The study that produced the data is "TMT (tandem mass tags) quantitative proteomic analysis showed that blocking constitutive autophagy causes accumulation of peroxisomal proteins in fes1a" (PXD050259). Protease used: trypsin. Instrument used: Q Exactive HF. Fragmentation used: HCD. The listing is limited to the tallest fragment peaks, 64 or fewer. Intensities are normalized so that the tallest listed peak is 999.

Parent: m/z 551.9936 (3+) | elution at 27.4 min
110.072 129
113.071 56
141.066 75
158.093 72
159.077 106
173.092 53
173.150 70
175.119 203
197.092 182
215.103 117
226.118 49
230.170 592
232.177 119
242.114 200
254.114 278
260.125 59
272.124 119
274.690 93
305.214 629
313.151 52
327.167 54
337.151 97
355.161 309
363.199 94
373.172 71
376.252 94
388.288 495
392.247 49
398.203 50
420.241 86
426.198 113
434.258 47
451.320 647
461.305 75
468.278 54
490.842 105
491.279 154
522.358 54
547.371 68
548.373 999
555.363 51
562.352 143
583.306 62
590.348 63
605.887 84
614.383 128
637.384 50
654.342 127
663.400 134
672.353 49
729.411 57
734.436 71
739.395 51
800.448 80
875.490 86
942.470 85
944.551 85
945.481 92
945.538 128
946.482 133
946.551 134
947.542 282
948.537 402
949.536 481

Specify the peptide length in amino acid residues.
Its length is 10 residues.

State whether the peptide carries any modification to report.
Yes. What should be reported: acetylation on the N-terminus, a TMTpro tag on K8 and a TMTpro tag on K10.

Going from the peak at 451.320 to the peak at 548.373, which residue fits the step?
The separation is 97.053, consistent with proline (P) at residue mass 97.053.

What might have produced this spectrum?
(+42.01)-ATGTATEK(+304.21)PK(+304.21), 0.99

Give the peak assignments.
[(548.37, "y2"), (451.32, "y1"), (305.21, "intact tag"), (355.16, "b4-H2O"), (254.11, "b3-H2O"), (242.11, "TGT-H2O internal"), (197.09, "b2-H2O"), (663.40, "TEK(+304.21) internal"), (272.12, "b3"), (215.10, "b2"), (426.20, "b5-H2O"), (490.84, "y3^2+"), (274.69, "y2^2+"), (605.89, "y5^2+"), (734.44, "ATEK(+304.21) internal"), (373.17, "b4"), (260.13, "TGT internal"), (555.36, "y4^2+")]

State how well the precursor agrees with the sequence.
Calculated m/z 551.9938 implies an error of -0.3 ppm.